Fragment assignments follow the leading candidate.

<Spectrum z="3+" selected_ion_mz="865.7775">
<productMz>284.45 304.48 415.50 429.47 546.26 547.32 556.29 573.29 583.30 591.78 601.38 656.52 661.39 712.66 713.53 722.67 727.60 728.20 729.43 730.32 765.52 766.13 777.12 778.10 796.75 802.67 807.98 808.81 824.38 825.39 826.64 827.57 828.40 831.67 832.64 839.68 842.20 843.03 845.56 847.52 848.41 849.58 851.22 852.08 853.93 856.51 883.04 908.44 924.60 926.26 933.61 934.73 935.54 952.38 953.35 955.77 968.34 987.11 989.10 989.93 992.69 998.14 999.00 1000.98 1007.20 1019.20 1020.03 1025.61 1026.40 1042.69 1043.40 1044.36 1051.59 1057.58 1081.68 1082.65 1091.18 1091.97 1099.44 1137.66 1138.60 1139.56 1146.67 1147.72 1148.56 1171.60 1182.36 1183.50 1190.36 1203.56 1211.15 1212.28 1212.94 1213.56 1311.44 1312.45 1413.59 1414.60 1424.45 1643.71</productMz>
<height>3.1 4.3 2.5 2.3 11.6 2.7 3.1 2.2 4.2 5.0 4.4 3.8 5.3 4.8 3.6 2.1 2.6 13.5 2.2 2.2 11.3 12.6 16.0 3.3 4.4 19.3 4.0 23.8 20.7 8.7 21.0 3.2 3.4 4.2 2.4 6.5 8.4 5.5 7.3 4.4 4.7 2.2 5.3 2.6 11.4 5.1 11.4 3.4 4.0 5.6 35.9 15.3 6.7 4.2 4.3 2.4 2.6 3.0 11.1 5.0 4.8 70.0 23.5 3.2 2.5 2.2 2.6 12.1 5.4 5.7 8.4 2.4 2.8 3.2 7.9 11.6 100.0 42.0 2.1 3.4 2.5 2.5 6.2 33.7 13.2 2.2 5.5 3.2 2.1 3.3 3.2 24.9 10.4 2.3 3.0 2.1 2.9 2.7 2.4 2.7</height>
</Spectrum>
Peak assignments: 546.26 -> y4, 661.39 -> y5, 824.38 -> y6, 952.38 -> y7, 656.52 -> y10^2, 777.12 -> y12^2, 826.64 -> y13^2, 883.04 -> y14^2, 933.61 -> y15^2, 998.14 -> y16^2, 1091.18 -> y17^2, 728.20 -> y17^3, 1147.72 -> y18^2, 765.52 -> y18^3, 1212.28 -> y19^2, 808.81 -> y19^3, 842.20 -> y20^3, 601.38 -> b5, 730.32 -> b6, 1043.40 -> b9, 1171.60 -> b10, 1643.71 -> b14, 1146.67 -> b19^2, 1211.15 -> b20^2, 989.10 -> y16-H2O^2, 1025.61 -> b17^2 or b9-H2O, 547.32 -> y4 M+1, 825.39 -> y6 M+1, 1044.36 -> b9 M+1
First choice: ATELWETIVKLETEKYDLEER [very high, 99%]
Elemental formula: C116H183N27O40 | Calculated mass: 2594.3116 Da | Precursor error: -0.3 ppm | Cleavages seen: 17 of 20 | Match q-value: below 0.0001 | Protein's organism: Bemisia tabaci | Order not fixed by the main ion series: E12-E14, L18-E19

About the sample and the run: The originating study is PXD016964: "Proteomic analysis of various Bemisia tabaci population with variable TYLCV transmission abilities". The sample comes from Bemisia tabaci. The sample: material: whole adult insects; medium: cotton seedlings. Proteins were proteolysed with trypsin. Run on LTQ Orbitrap Velos. MS2 resolution: low (0.5 m/z tolerance).